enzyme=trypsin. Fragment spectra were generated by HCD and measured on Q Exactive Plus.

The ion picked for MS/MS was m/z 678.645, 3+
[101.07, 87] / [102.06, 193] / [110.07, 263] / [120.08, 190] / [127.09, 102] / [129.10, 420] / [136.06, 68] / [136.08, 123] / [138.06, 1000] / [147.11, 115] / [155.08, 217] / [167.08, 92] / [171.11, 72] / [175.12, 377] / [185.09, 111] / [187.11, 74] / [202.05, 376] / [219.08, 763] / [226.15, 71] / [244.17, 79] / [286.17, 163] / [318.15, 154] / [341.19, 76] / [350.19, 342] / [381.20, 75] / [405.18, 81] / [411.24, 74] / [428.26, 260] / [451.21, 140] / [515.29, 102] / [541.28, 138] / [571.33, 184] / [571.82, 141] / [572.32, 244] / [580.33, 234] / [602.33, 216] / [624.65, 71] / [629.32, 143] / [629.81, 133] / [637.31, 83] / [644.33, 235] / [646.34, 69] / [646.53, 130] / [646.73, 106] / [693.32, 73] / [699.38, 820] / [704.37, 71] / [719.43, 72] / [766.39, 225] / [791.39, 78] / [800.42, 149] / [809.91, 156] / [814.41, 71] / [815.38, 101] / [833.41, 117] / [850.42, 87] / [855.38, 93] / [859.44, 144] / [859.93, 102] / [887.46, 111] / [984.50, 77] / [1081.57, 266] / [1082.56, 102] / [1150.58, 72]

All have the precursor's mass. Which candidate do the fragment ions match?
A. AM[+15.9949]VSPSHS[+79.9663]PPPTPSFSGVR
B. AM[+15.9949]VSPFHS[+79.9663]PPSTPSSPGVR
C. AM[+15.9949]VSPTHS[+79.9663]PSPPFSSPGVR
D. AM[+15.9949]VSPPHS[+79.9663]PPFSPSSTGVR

Option B. Counting the matched b and y ions gives 5 for A, 16 for B, 8 for C and 5 for D.

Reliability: 99%
Fragment assignments:
110.07  Imm-H
120.08  Imm-F
155.08  b2-CH4SO
167.08  int SP-H2O
175.12  y1
185.09  int SP
187.11  int VS
219.08  b2
318.15  b3
341.19  y7-H2O 2+
350.19  y7 2+
405.18  b4
411.24  y4-NH3
428.26  y4
515.29  y5
541.28  y11 2+
602.33  y6
644.33  y13-H3PO4 2+
693.32  y13 2+
699.38  y7
766.39  y15-H3PO4 2+
800.42  y8
809.91  y16-H3PO4 2+
815.38  y15 2+
855.38  b8-H3PO4
859.44  y17-H3PO4 2+
887.46  y9
984.50  y10
1081.57  y11
1150.58  y12-H3PO4